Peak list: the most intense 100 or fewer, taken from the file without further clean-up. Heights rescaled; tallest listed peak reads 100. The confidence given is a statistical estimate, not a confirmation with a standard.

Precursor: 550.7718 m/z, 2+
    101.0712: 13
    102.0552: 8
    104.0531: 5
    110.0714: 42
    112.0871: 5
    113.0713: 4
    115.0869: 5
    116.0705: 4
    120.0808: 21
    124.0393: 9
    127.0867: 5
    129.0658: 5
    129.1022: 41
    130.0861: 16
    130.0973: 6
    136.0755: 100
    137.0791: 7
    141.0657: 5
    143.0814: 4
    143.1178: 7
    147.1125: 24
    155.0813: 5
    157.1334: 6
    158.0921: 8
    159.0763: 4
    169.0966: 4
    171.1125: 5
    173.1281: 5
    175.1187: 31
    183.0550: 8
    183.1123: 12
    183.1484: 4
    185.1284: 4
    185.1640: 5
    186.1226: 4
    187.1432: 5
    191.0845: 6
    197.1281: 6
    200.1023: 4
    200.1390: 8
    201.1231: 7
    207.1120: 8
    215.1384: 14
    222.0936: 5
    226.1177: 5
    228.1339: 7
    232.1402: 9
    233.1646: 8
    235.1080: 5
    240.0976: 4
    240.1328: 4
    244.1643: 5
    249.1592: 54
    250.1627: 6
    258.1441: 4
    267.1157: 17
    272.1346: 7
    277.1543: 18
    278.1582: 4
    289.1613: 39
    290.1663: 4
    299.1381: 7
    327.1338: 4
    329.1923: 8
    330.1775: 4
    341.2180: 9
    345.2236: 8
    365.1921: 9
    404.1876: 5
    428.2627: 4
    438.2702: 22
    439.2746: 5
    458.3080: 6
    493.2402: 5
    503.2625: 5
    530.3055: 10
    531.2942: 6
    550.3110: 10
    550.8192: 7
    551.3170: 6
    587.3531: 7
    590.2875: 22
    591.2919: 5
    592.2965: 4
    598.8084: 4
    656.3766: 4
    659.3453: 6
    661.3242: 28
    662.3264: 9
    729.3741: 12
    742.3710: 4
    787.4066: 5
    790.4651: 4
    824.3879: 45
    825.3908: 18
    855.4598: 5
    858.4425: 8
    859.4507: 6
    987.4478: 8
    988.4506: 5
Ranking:
- LYYASVDNR: very high
Modified residues: none
Chemical formula: C49H73N13O16
Calculated monoisotopic mass: 1099.5298 Da
Intensity explained: 42%
From protein: NTF2-related export protein (Nxt1, Q9V3H8)
Protein's organism: Drosophila melanogaster
Peaks accounted for:
y1: 175.1187
y2: 289.1613
y3: 404.1876
y5: 590.2875
y6: 661.3242
y7: 824.3879
y8: 987.4478
b2: 277.1543
y1-NH3: 158.0921
y2-NH3: 272.1346
b4-H2O: 493.2402
a2: 249.1592
int(ASV-H2O): 240.1328
int(ASV): 258.1441
imm R-NH3: 112.0871
imm Y: 136.0755
imm Y iso1: 137.0791
a2 iso1: 250.1627
b2 iso1: 278.1582
y2 iso1: 290.1663
y5 iso1: 591.2919
y5 iso2: 592.2965
y6 iso1: 662.3264
y7 iso1: 825.3908
y8 iso1: 988.4506

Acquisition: In terms of species, the sample is from Drosophila melanogaster. Proteins were cut into peptides with trypsin. Acquired on Q Exactive with HCD.